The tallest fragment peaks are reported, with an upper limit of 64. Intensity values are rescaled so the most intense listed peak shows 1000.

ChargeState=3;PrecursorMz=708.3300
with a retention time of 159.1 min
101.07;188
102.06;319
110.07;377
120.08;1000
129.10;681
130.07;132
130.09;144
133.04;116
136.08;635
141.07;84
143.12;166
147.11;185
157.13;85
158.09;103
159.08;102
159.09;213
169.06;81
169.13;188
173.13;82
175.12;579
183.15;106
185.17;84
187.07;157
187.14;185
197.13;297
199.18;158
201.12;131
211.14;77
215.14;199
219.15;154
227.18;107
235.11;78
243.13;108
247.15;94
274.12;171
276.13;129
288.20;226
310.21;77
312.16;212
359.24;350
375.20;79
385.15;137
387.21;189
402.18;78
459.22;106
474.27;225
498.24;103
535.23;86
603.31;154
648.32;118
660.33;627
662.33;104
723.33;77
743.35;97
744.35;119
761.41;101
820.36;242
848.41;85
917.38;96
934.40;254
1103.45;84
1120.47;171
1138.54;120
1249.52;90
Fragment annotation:
ion	m/z
immonium Q	101.07
immonium E	102.06
immonium F	120.08
immonium C(cam)	133.04
y1-NH3	158.09
int EG-CO	159.08
int EG-H2O	169.06
y1	175.12
int EG	187.07
int LL-CO	199.18
int IE-CO	215.14
a2	219.15
int LL	227.18
int IE	243.13
b2	247.15
int C(cam)L	274.12
int FQ	276.13
y2	288.20
y3	359.24
b3	375.20
int C(cam)LL	387.21
int QC(cam)L	402.18
y4	474.27
b4	535.23
y5	603.31
b5	648.32
y6	660.33
b6	761.41
y7	820.36
y8-NH3	917.38
y8	934.40
y10-NH3	1103.45
y10	1120.47
y11	1249.52
Ranking:
* VFQC(cam)LLIEGENC(cam)GEDALR: 0.90
Theoretical neutral mass: 2121.9823 Da; Explained intensity: 57%; Source protein: S-adenosylmethionine-dependent nucleotide dehydratase RSAD2 (RSAD2, Q8WXG1); Order not fixed by the main ion series: V1-F2, G9-E10

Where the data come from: The sample is from Homo sapiens. Sample conditions: material: peripheral blood mononuclear cells; treatment: inflammatory stimulation; extract: cytoplasmic protein fraction; method: Q Exactive, shotgun LC-MS/MS. The protease here was trypsin. The data were collected using HCD fragmentation.